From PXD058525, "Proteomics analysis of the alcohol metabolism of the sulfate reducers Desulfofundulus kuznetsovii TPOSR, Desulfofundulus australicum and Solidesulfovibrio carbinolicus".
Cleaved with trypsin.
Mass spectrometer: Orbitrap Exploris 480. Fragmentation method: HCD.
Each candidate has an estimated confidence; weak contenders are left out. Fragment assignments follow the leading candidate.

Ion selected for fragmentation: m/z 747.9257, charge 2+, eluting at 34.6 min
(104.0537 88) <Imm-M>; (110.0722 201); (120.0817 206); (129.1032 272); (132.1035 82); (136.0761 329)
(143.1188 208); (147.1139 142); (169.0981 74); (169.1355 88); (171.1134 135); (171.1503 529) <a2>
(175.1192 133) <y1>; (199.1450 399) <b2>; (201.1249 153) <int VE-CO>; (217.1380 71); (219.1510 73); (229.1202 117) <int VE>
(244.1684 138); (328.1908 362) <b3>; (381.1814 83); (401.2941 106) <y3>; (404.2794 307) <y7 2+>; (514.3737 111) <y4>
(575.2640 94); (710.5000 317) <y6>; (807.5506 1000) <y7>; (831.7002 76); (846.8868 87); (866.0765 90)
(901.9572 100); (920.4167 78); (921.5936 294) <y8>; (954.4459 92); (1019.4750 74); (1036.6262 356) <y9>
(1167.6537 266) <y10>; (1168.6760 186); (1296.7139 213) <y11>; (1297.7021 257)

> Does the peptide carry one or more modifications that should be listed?
Nope.

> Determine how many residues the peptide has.
The peptide is 13 residues long.

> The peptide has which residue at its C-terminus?
R, that is, arginine.

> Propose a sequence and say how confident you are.
VVEMDNPPVILLR
Confidence: near certain